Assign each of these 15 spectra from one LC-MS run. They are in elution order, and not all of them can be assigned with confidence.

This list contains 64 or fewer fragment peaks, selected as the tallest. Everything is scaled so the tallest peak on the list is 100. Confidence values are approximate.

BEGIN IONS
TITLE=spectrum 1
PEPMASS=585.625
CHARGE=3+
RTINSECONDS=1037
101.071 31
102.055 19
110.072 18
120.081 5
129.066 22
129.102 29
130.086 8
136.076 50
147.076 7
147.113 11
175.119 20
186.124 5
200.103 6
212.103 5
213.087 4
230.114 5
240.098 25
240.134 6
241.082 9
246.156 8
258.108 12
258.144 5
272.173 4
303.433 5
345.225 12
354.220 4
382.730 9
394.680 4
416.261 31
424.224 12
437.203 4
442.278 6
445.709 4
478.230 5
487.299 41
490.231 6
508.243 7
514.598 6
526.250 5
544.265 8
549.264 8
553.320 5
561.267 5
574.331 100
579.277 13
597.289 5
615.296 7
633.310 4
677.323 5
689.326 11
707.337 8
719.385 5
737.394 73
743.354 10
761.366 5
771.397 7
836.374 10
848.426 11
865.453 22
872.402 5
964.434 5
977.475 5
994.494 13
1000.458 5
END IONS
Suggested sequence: none found

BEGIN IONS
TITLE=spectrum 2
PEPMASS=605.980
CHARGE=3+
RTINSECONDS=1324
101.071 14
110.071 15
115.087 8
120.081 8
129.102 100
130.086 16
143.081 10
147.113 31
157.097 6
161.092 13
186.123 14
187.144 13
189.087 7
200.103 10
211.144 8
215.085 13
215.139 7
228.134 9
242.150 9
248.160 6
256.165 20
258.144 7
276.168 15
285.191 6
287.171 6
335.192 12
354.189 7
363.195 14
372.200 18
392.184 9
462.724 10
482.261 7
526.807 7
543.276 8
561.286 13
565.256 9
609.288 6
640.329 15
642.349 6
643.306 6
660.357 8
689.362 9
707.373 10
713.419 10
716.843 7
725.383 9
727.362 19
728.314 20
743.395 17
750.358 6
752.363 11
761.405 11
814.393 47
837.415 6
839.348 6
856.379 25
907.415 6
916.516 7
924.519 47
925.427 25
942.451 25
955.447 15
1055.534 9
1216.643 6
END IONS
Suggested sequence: K[Hex]AAQVTIQSSGTFSTK
Confidence: 0.85
Alternative assignments: none close
Cleavages seen: 11 of 15
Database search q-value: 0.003
Ions assigned:
immonium Q: 101.071
immonium F: 120.081
y1-18: 129.102
y1-17: 130.086
y1: 147.113
y2: 248.160
y3: 335.192
b6-18^2: 372.200
y9-18^2: 462.724
y4: 482.261
b4-18: 543.276
b4: 561.286
y6: 640.329
b5-18: 642.349
b5: 660.357
y7: 727.362
b6-18: 743.395
b6: 761.405
y8: 814.393
y9-17: 925.427
y9: 942.451
y10: 1055.534

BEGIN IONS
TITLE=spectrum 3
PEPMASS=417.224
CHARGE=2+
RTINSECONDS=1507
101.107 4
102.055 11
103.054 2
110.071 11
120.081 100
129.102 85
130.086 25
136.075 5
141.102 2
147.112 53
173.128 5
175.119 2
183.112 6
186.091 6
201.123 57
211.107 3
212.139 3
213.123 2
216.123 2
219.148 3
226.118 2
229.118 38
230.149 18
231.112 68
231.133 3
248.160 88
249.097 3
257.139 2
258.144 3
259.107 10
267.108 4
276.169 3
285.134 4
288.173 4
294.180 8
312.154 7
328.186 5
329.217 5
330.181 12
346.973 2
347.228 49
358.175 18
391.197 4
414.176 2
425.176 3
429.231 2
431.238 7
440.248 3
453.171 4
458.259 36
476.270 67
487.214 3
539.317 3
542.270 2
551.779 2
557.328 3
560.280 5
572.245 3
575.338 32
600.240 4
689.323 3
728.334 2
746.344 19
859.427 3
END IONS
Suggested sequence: FE[Dehydrated]VEVTK
Confidence: 0.90
Alternative assignments: none close
Cleavages seen: 5 of 6
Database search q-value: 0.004
Ions assigned:
immonium K: 101.107
immonium E: 102.055
immonium F: 120.081
y1-18: 129.102
y1-17: 130.086
y1: 147.112
internal-VT-28: 173.128
internal-E[Dehydrated]V-28: 183.112
internal-VT: 201.123
internal-E[Dehydrated]V: 211.107
internal-VE: 229.118
y2-18: 230.149
a2: 231.112
y2-17: 231.133
y2: 248.160
b2: 259.107
y5^2: 288.173
internal-VEV: 328.186
y3-18: 329.217
a3: 330.181
y3: 347.228
b3: 358.175
internal-VEVT: 429.231
y4-18: 458.259
y4: 476.270
b4: 487.214
y5-18: 557.328
y5: 575.338

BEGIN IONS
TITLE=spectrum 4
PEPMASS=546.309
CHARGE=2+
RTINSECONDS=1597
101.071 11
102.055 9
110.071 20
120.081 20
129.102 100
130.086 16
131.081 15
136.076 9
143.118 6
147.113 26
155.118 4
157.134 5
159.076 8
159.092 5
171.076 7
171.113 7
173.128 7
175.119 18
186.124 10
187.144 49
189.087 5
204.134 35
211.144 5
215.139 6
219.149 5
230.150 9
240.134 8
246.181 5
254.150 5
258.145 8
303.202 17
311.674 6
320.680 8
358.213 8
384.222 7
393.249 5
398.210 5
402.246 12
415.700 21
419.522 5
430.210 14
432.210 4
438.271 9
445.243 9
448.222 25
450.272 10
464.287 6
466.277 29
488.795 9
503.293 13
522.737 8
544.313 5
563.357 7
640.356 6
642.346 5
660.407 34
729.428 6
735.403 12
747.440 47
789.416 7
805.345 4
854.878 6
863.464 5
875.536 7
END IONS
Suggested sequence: N[Deamidated]TKSPLFVGK
Confidence: 0.99
Alternative assignments: none close
Cleavages seen: 9 of 9
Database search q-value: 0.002
Ions assigned:
immonium F: 120.081
y1-18: 129.102
y1-17: 130.086
y1: 147.113
y2-18: 186.124
a2: 189.087
y2: 204.134
y3: 303.202
internal-PLF: 358.213
b4: 432.210
y8^2: 438.271
internal-SPLF: 445.243
y4: 450.272
y9^2: 488.795
y5: 563.357
b6: 642.346
y6: 660.407
y7-18: 729.428
y7: 747.440
b7: 789.416
y8: 875.536

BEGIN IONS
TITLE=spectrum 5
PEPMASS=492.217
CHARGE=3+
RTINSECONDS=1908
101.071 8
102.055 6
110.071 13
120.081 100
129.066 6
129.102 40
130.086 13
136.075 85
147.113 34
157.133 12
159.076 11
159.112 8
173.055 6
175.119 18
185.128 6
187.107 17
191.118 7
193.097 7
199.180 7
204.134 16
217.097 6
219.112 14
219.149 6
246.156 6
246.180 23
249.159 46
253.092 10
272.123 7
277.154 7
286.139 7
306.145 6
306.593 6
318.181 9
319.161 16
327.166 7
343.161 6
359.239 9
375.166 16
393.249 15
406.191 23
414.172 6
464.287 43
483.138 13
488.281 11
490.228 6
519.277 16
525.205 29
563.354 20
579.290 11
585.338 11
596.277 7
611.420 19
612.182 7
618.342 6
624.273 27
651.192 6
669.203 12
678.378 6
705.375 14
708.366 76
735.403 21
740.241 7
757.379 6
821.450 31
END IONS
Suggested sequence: C[Cysteinyl]LM[Oxidation]EGAGDVAFVK
Confidence: 0.85
Alternative assignments: none close
Cleavages seen: 10 of 12
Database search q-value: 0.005
Ions assigned:
immonium E: 102.055
immonium F: 120.081
y1-18: 129.102
y1-17: 130.086
y1: 147.113
y2: 246.180
internal-GDV: 272.123
internal-DVA: 286.139
internal-VAF: 318.181
internal-AGDV: 343.161
y3: 393.249
y4: 464.287
b3: 483.138
y5: 563.354
b4: 612.182
b5-18: 651.192
b5: 669.203
y6: 678.378
y7: 735.403
b6: 740.241

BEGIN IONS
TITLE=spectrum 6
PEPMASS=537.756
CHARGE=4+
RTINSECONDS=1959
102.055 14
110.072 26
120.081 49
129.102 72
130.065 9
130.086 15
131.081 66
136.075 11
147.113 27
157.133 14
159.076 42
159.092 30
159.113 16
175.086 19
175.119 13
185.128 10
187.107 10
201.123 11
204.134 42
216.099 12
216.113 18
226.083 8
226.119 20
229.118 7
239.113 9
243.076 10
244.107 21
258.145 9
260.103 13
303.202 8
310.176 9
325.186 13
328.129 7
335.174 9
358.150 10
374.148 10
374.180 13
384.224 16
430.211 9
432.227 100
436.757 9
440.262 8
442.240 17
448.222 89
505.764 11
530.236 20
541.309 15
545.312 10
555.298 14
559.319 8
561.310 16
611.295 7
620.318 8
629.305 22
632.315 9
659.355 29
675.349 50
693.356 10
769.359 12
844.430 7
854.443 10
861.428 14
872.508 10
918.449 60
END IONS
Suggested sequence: HTFSGVASVESSS[Formyl]GEAFHVGK
Confidence: 0.10
Alternative assignments: HTFSGVASVES[Formyl]SSGEAFHVGK (0.10); HTFSGVASVESS[Formyl]SGEAFHVGK (0.10)
Ions assigned, assuming the first:
immonium E: 102.055
immonium H: 110.072
immonium F: 120.081
y1-18: 129.102
y1-17: 130.086
y1: 147.113
y2-17: 187.107
y2: 204.134
b2: 239.113
internal-VAS: 258.145
y3: 303.202
y4: 440.262
b5: 530.236
b6-18: 611.295
b6: 629.305
b8-18: 769.359
y8: 844.430

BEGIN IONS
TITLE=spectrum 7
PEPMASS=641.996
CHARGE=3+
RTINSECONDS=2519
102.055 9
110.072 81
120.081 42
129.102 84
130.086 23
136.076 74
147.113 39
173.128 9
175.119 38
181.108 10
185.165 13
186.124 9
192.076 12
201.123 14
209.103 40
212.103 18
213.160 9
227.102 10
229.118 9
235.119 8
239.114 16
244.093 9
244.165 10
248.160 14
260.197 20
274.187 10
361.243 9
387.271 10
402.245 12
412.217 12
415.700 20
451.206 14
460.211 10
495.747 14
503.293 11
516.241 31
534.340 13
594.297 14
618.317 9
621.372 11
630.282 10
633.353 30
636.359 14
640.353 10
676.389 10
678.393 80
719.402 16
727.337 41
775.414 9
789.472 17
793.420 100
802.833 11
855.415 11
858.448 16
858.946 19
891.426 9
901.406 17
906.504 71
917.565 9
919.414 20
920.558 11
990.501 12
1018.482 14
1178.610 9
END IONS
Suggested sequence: YPEK[Carbamidomethyl]QDTVIDGSFIVR
Confidence: 0.35
Alternative assignments: [Carbamidomethyl]-YPEKQDTVIDGSFIVR (0.20); YPE[Carbamidomethyl]KQDTVIDGSFIVR (0.05); YPE[Carbamidomethyl]KQDTVLDGSFIVR (0.05)
Ions assigned, assuming the first:
immonium E: 102.055
immonium F: 120.081
immonium Y: 136.076
y1: 175.119
y2: 274.187
y3: 387.271
internal-PEK[Carbamidomethyl]: 412.217
b7-18^2: 451.206
b7^2: 460.211
y9^2: 503.293
y4: 534.340
y5: 621.372
y6: 678.393
y7-18: 775.414
y7: 793.420
a7: 891.426
b7-18: 901.406
y8: 906.504
b7: 919.414
b8: 1018.482

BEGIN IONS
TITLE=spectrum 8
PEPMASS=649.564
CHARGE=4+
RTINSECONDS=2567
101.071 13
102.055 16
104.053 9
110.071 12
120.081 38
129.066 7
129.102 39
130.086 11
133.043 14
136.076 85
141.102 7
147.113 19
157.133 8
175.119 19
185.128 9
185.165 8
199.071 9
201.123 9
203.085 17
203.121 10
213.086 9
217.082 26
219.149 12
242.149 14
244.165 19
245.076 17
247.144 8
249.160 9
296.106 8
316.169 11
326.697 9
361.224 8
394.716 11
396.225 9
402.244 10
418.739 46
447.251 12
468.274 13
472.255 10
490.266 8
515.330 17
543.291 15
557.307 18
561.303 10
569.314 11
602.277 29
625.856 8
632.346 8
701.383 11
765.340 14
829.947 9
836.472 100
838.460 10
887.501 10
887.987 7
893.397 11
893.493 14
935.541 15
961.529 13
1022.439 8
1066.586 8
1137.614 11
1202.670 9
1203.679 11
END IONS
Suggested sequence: KSVDD[Carbamidomethyl]YQEC[Carbamidomethyl]YLAMVPSHAVVAR
Confidence: 0.30
Alternative assignments: KSVD[Carbamidomethyl]DYQEC[Carbamidomethyl]YLAMVPSHAVVAR (0.30); K[Carbamidomethyl]SVDDYQEC[Carbamidomethyl]YLAMVPSHAVVAR (0.10)
Ions assigned, assuming the first:
immonium Q: 101.071
immonium E: 102.055
immonium M: 104.053
immonium H: 110.071
immonium C(cam): 133.043
immonium Y: 136.076
internal-LA-28: 157.133
y1: 175.119
internal-LA: 185.128
internal-AM: 203.085
y7^3: 247.144
internal-LAM: 316.169
y6^2: 326.697
y8^2: 418.739
y9^2: 468.274
y5: 515.330
y11^2: 569.314
b5: 602.277
y12^2: 625.856
b6: 765.340
y8: 836.472
b7: 893.397
y9: 935.541
b8: 1022.439
y10: 1066.586
y11: 1137.614

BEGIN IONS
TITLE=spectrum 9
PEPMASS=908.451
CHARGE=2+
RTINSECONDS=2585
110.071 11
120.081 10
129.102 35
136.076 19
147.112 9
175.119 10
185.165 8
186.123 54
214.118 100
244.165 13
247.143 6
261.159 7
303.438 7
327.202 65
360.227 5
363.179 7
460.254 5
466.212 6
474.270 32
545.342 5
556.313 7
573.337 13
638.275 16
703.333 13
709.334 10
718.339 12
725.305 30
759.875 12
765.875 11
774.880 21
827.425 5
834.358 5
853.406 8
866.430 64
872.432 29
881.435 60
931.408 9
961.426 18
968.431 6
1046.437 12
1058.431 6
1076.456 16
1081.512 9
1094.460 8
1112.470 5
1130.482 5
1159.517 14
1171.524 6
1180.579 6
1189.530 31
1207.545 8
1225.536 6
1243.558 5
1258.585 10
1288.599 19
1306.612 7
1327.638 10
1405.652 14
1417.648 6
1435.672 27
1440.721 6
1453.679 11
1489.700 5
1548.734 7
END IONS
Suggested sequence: NVIFVIDK[Hex]SGSMMGR
Confidence: 0.65
Alternative assignments: none close
Ions assigned:
immonium F: 120.081
y1: 175.119
a2: 186.123
b2: 214.118
b3: 327.202
internal-VIF: 360.227
y3: 363.179
b4: 474.270
a5: 545.342
b5-17: 556.313
b5: 573.337
y6: 638.275
y7: 725.305
y9-18: 1112.470
y9: 1130.482
y10-18: 1225.536
y10: 1243.558
y12: 1489.700

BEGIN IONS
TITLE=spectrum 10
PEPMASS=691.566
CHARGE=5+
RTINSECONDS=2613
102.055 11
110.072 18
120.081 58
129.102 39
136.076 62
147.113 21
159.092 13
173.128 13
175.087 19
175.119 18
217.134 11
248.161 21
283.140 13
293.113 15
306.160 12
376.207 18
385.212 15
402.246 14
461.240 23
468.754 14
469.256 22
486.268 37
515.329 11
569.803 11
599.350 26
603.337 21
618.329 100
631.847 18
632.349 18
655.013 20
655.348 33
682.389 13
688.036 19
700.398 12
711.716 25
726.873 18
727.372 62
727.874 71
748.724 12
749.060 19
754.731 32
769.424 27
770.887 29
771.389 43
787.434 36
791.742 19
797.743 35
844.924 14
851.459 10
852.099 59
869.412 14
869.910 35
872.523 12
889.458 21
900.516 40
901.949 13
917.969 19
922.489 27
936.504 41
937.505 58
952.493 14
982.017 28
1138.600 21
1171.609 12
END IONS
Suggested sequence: RTEVLTSLYEEAVK[Carbamidomethyl]EDNTIHWTRPQKPR
Confidence: 0.25
Alternative assignments: RTEVLTSLYEEAVKEDNTIH[Carbamidomethyl]WTRPQKPR (0.25); RTEVLTSLYEEAVKEDNTIHWTRPQK[Carbamidomethyl]PR (0.10); RTEVLTSLYEEAVKE[Carbamidomethyl]DNTIHWTRPQKPR (0.05)
Ions assigned, assuming the first:
immonium E: 102.055
immonium H: 110.072
immonium Y: 136.076
immonium W: 159.092
y1: 175.119
b7-18^2: 385.212
b4: 486.268
b5: 599.350
y9^2: 603.337
y15^3: 655.013
y15^3 13C: 655.348
b6-18: 682.389
y16^3: 688.036
b6: 700.398
y17^3: 711.716
y18^3: 754.731
b7-18: 769.424
b7: 787.434
y19^3: 797.743
y20^3: 852.099
a8: 872.523
y14^2: 889.458
b8: 900.516
y23^3: 952.493
y15^2: 982.017

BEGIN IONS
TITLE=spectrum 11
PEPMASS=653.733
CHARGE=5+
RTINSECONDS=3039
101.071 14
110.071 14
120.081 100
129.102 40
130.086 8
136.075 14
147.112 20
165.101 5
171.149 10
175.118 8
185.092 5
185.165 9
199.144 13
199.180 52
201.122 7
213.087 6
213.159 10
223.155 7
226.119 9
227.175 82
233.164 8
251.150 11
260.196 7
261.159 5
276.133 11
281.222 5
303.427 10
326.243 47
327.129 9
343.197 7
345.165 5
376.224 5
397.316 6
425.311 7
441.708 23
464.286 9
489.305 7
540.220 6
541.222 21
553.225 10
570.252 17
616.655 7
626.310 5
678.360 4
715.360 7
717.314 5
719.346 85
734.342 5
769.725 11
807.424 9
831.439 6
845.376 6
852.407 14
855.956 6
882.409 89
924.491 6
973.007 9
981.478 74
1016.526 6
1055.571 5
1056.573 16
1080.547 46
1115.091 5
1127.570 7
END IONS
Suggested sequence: DKPDNFQLFQSPHGK[Carbamidomethyl]DLLFKDSADGFLK
Confidence: 0.50
Alternative assignments: DKPDNFQLFQSPH[Carbamidomethyl]GKDLLFKDSADGFLK (0.10); DKPDNFQLFQSPHGKD[Carbamidomethyl]LLFKDSADGFLK (0.05); DKPDNFQLFQSPHGKDLLFK[Carbamidomethyl]DSADGFLK (0.05)
Ions assigned, assuming the first:
immonium Q: 101.071
immonium H: 110.071
immonium F: 120.081
y1-18: 129.102
y1-17: 130.086
y1: 147.112
b2-18: 226.119
y2: 260.196
internal-PDN: 327.129
y4: 464.286
b5-17: 553.225
b5: 570.252
y16^3: 616.655
b6: 717.314
y20^3: 769.725
y21^3: 807.424
b7: 845.376
y8: 852.407
y15^2: 855.956
y16^2: 924.491
y17^2: 973.007
y18^2: 1016.526
y19^2: 1080.547
y10: 1127.570

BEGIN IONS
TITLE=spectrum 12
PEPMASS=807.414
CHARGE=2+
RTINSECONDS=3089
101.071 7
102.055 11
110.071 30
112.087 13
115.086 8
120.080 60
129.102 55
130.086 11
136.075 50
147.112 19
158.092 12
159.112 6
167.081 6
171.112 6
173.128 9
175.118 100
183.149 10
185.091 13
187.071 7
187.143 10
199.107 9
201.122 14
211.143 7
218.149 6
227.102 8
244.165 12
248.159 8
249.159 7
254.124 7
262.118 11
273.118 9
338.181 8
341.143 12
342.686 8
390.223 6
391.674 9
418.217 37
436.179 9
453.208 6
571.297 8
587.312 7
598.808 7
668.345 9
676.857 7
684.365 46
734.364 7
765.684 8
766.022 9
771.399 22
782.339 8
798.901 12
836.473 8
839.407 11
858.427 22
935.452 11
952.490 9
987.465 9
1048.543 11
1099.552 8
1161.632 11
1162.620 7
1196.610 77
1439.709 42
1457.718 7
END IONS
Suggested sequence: FNRPFLC[Carbamidomethyl]ILYDR
Confidence: 0.99
Alternative assignments: none close
Cleavages seen: 9 of 11
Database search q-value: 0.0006
Ions assigned:
immonium R-17: 112.087
immonium F: 120.080
immonium Y: 136.075
y1-17: 158.092
y1: 175.118
b2: 262.118
y2-17: 273.118
a3: 390.223
b3: 418.217
y3-17: 436.179
y3: 453.208
y9^2: 598.808
y10-17^2: 668.345
y10^2: 676.857
prec-17^2: 798.901
y6: 839.407
b7: 935.452
y7: 952.490
b8: 1048.543
y8: 1099.552
y9: 1196.610
b11: 1439.709

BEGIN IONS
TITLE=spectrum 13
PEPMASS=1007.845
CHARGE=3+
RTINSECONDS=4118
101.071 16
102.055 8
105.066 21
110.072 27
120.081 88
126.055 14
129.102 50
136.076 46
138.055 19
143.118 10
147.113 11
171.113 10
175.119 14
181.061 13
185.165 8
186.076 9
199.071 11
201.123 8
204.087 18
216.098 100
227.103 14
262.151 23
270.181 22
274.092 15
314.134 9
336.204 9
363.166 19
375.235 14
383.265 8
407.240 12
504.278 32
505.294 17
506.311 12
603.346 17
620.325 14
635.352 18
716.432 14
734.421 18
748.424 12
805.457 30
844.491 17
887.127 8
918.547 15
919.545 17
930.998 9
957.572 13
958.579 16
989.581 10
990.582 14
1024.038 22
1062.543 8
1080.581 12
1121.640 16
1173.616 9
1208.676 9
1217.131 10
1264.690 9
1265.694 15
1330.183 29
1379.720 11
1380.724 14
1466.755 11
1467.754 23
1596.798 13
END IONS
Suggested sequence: SQFPESWLWTVIEDLKQADKN[Deamidated]GISTK
Confidence: 0.98
Alternative assignments: none close
Cleavages seen: 13 of 25
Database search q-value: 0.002
Ions assigned:
immonium Q: 101.071
immonium E: 102.055
immonium F: 120.081
y1-18: 129.102
y1: 147.113
b2-17: 199.071
b2: 216.098
internal-PES: 314.134
b3: 363.166
y5: 505.294
y6: 620.325
y7: 748.424
y23^3: 887.127
y17^2: 930.998
y18^2: 1024.038
y10: 1062.543
y19^2: 1080.581
y20^2: 1173.616
y21^2: 1217.131
y23^2: 1330.183
y25^2: 1467.754

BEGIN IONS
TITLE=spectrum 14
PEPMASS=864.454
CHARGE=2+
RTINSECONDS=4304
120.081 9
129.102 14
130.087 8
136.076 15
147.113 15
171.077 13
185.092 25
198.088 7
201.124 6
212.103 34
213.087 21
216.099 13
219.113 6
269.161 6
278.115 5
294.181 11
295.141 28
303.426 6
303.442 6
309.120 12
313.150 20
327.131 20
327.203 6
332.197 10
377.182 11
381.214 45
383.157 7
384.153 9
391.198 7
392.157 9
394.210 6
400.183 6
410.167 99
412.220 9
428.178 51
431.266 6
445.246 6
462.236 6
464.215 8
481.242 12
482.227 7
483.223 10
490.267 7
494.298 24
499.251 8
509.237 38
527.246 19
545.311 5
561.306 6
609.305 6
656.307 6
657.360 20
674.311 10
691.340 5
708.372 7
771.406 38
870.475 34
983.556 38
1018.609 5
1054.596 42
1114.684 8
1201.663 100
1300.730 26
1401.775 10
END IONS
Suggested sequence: DPNTVFALVNYISFK
Confidence: 0.99
Alternative assignments: none close
Cleavages seen: 13 of 14
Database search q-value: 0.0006
Ions assigned:
immonium F: 120.081
y1-18: 129.102
y1-17: 130.087
immonium Y: 136.076
y1: 147.113
a2: 185.092
internal-NT-18: 198.088
internal-TV: 201.124
internal-PN: 212.103
b2: 213.087
internal-NT: 216.099
internal-FA: 219.113
internal-NY: 278.115
y2: 294.181
internal-PNT-18: 295.141
b3-18: 309.120
internal-PNT: 313.150
b3: 327.131
internal-LVN: 327.203
internal-FAL: 332.197
internal-VNY: 377.182
y3: 381.214
internal-NYI: 391.198
a4: 400.183
b4-18: 410.167
internal-PNTV: 412.220
b4: 428.178
internal-VFAL: 431.266
internal-NTVF: 462.236
internal-LVNY: 490.267
y4: 494.298
a5: 499.251
b5-18: 509.237
b5: 527.246
b6-18: 656.307
y5: 657.360
b6: 674.311
y6: 771.406
y7: 870.475
y8: 983.556
y9: 1054.596
y10: 1201.663
y11: 1300.730
y12: 1401.775

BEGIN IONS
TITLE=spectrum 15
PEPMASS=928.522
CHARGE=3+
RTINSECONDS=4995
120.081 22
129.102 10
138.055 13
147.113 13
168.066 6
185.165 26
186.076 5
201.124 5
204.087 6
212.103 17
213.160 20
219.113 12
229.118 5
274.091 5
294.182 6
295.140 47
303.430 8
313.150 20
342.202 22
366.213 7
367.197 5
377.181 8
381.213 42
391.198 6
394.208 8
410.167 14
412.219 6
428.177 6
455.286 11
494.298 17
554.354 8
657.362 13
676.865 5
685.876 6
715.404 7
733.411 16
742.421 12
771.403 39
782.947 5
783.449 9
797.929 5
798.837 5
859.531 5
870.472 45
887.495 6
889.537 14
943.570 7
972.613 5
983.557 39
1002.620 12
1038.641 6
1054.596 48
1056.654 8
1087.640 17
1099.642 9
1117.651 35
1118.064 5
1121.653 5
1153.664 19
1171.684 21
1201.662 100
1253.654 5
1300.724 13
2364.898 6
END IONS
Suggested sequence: IVELVK[Hex]VLDPNTVFALVNYISFK
Confidence: 0.90
Alternative assignments: none close
Cleavages seen: 18 of 22
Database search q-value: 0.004
Ions assigned:
immonium F: 120.081
y1-18: 129.102
y1: 147.113
a2: 185.165
internal-TV: 201.124
internal-PN: 212.103
b2: 213.160
internal-FA: 219.113
internal-VE: 229.118
y2: 294.182
internal-PNT-18: 295.140
internal-PNT: 313.150
b3: 342.202
internal-VNY: 377.181
y3: 381.213
internal-NYI: 391.198
internal-PNTV: 412.219
internal-DPNT: 428.177
b4: 455.286
y4: 494.298
b5: 554.354
y5: 657.362
b12-18^2: 733.411
b12^2: 742.421
y6: 771.403
b13-18^2: 782.947
y14-18^2: 797.929
y7: 870.472
b7: 943.570
y8: 983.557
b8-18: 1038.641
y9: 1054.596
b8: 1056.654
b9-18: 1153.664
b9: 1171.684
y10: 1201.662
y11: 1300.724

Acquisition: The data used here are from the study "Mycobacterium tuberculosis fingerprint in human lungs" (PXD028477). Species listed for the study: Homo sapiens and Mycobacterium tuberculosis H37Rv. Recorded for this sample: material: exhaled breath condensate; extract: total protein, trypsin digest. The enzyme used for digestion was trypsin. Acquisition was done on Q Exactive HF-X.